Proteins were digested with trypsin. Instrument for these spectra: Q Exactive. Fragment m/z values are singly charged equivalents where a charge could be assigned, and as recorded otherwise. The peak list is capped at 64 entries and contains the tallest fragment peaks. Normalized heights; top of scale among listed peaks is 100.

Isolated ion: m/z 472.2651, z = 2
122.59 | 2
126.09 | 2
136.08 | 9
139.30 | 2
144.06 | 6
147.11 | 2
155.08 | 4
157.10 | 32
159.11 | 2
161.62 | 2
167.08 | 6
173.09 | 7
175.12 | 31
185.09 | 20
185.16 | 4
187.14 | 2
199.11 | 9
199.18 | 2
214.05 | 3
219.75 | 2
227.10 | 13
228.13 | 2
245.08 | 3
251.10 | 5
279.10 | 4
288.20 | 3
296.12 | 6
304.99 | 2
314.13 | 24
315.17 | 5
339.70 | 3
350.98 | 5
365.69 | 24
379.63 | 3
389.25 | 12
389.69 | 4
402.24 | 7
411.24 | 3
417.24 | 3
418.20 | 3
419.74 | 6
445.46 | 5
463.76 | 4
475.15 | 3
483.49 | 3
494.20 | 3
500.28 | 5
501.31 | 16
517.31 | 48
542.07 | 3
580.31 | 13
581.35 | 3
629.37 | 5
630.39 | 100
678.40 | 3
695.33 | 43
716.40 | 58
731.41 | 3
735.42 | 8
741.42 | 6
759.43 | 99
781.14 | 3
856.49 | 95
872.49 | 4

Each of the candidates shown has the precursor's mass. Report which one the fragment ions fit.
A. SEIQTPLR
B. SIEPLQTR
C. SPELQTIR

Best fit: C
Counting the matched b and y ions gives 3 for A, 3 for B and 9 for C.

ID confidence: 0.99
Assignments: 175.12 [y1 +R]; 288.20 [y2 +I]; 389.25 [y3 +T]; 517.31 [y4 +Q]; 630.39 [y5 +L]; 759.43 [y6 +E]; 856.49 [y7 +P]; 185.09 [b2 +SP]; 314.13 [b3 +E]; 500.28 [y4-NH3]; 741.42 [y6-H2O]; 419.74 [y7-H2O^2]; 167.08 [b2-H2O]; 296.12 [b3-H2O]; 157.10 [a2]; 199.11 [internal PE-CO]; 227.10 [internal PE]